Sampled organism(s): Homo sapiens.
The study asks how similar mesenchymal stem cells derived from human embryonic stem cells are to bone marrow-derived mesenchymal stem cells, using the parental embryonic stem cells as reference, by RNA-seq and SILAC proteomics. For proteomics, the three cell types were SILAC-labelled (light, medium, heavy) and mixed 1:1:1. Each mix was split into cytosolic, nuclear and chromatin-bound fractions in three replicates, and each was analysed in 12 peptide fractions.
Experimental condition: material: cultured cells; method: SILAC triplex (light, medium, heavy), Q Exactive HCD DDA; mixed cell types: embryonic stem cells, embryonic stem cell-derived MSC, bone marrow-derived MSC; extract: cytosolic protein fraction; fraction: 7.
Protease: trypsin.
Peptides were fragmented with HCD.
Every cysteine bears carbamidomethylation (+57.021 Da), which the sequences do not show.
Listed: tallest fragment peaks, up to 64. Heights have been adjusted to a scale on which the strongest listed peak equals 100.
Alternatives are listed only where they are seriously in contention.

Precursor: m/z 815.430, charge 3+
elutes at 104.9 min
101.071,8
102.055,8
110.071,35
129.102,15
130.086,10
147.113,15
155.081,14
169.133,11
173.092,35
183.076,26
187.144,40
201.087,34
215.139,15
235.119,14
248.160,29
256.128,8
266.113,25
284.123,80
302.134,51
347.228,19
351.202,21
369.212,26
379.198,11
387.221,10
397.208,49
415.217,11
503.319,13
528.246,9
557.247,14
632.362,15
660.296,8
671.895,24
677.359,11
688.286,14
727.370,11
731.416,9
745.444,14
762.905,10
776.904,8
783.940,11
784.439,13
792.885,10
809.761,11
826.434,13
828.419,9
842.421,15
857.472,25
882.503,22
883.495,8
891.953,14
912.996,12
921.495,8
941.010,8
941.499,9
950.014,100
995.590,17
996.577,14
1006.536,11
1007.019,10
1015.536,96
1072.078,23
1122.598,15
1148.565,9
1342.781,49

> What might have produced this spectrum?
EATIMGQFSHPHILHLEGVVTK
Reliability: 0.99

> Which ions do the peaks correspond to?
{"immonium Q": 101.071, "a1": 102.055, "immonium H": 110.071, "y1-18": 129.102, "y1-17": 130.086, "y1": 147.113, "a2": 173.092, "b2-18": 183.076, "b2": 201.087, "y4-17^2+": 215.139, "int(HP)": 235.119, "y2": 248.160, "b3-18": 284.123, "b3": 302.134, "y3": 347.228, "a4": 387.221, "b4-18": 397.208, "b4": 415.217, "y5": 503.319, "b5-18": 528.246, "y6": 632.362, "b12-17^2+": 660.296, "y12^2+": 671.895, "y13-18^2+": 731.416, "y7": 745.444, "y14^2+": 783.940, "y14^2+ 13C": 784.439, "prec-17^3+": 809.761, "y15^2+": 857.472, "y8": 882.503, "y16-17^2+": 912.996, "y16^2+": 921.495, "y17-18^2+": 941.010, "y17-17^2+": 941.499, "y17^2+": 950.014, "y9": 995.590, "y18-18^2+": 1006.536, "y18-17^2+": 1007.019, "y18^2+": 1015.536, "y19^2+": 1072.078, "y20^2+": 1122.598, "y12": 1342.781}

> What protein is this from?
Ephrin type-A receptor 1 (EPHA1, P21709), residues 673 to 694.